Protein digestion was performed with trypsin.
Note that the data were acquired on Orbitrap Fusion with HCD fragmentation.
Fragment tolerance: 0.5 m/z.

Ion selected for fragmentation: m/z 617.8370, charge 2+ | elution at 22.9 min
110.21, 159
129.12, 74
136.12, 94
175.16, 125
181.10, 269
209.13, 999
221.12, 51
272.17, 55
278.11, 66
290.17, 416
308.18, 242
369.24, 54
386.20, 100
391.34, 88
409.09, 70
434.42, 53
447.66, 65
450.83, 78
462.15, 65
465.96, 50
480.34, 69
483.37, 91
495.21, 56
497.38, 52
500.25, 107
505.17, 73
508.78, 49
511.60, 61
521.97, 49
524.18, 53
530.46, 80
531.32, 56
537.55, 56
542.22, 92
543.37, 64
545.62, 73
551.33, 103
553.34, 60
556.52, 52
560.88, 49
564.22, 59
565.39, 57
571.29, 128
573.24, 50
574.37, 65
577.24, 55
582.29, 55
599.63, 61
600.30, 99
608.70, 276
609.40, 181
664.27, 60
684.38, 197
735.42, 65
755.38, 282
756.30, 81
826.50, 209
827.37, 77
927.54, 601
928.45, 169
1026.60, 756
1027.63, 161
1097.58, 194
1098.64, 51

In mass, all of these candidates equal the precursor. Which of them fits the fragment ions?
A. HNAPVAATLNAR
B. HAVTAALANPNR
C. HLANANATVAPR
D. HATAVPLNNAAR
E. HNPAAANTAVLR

B
The b and y ion matches total 5 for A, 18 for B, 6 for C, 10 for D and 3 for E.

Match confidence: very strong, 99%
Explained peaks:
* 175.16 = y_1
* 386.20 = y_3
* 500.25 = y_4
* 571.29 = y_5
* 684.38 = y_6
* 755.38 = y_7
* 826.50 = y_8
* 927.54 = y_9
* 1026.60 = y_10
* 1097.58 = y_11
* 209.13 = b_2
* 308.18 = b_3
* 409.09 = b_4
* 480.34 = b_5
* 551.33 = b_6
* 664.27 = b_7
* 735.42 = b_8
* 272.17 = y_2-NH3
* 369.24 = y_3-NH3
* 553.34 = y_5-H2O
* 290.17 = b_3-H2O
* 391.34 = b_4-H2O
* 181.10 = a_2
* 608.70 = precursor-H2O++
* 756.30 = y_7 13C
* 827.37 = y_8 13C
* 928.45 = y_9 13C
* 1027.63 = y_10 13C
* 1098.64 = y_11 13C